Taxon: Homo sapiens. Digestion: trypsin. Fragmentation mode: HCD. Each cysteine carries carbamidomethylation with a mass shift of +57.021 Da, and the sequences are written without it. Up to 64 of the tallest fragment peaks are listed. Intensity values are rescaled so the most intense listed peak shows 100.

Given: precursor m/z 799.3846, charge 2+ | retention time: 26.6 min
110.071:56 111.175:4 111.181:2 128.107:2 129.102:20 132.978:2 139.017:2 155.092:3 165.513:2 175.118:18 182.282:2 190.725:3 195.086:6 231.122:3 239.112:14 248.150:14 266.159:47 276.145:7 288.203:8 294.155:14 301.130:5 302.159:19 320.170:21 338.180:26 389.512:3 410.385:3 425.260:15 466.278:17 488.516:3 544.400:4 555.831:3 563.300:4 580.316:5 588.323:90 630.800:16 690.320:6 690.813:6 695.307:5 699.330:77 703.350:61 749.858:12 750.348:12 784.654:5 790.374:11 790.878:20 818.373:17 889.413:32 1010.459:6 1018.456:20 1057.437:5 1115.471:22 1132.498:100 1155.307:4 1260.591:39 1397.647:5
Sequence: VTHKNEADDYHLR
Confidence in the match: near certain, 99%
Molecular formula: C68H104N22O23 | Backbone bonds with an ion: 12 of 12 | Protein: Intraflagellar transport-associated protein (IFTAP, Q86VG3) | Position in protein: 69-81 | Organism: Homo sapiens
Explained peaks: 1132.498: y9; 588.323: y4; 699.330: y11^2+; 703.350: y5; 110.071: imm H; 266.159: int(HK); 1260.591: y10; 889.413: y7; 338.180: b3; 1115.471: y9-17; 320.170: b3-18; 790.878: p-17^2+; 1018.456: y8; 175.118: y1; 818.373: y6; 466.278: b4; 630.800: y10^2+; 425.260: y3; 239.112: int(TH); 749.858: y12^2+; 790.374: p-18^2+; 288.203: y2; 1010.459: b9; 690.813: y11-17^2+; 690.320: y11-18^2+; 580.316: b5; 1397.647: y11; 301.130: int(YH)